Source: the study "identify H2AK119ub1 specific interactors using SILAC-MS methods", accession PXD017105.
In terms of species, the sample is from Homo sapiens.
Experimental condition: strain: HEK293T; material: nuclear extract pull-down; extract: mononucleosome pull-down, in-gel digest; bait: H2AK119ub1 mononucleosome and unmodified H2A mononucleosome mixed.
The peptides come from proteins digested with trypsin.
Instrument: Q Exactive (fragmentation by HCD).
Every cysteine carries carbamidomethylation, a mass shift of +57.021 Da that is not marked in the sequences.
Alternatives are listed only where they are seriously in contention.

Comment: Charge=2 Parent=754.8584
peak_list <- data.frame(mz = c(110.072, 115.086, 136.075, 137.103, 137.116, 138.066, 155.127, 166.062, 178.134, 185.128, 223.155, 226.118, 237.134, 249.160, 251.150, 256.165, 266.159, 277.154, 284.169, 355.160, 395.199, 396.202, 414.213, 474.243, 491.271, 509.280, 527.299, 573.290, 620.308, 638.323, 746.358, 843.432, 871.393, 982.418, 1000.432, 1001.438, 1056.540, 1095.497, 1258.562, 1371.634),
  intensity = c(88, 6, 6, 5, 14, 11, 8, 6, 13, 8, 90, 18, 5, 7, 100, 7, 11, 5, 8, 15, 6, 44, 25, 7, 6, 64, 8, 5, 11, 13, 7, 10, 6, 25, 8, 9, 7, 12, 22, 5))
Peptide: HLYIGGDDEPQEK[Label:13C(6)15N(2)]
Reliability: near certain
PTMs: a heavy SILAC label on K13
Formula: C59[13C]6H97N15[15N]2O24
Calculated mass: 1507.7034 Da
Mass error: -0.8 ppm
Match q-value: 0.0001
Source protein: DNA ligase 4 (LIG4, P49917)
Protein positions: 614-626
Species: Homo sapiens
Neutral mass: 1507.702 Da
Residues the ladder does not order: H1-L2, G5-D8, P10-Q11
Annotation:
155.127  y1
284.169  y2
509.280  y4
638.323  y5
982.418  y9
1095.497  y10
1258.562  y11
251.150  b2
414.213  b3
527.299  b4
871.393  b8
1000.432  b9
137.116  y1-H2O
266.159  y2-H2O
395.199  y3-NH3
491.271  y4-H2O
620.308  y5-H2O
396.202  b3-H2O
223.155  a2
226.118  internal PQ
249.160  internal LY-CO
277.154  internal LY
355.160  internal EPQ
110.072  imm(H)
136.075  imm(Y)
1001.438  b9 13C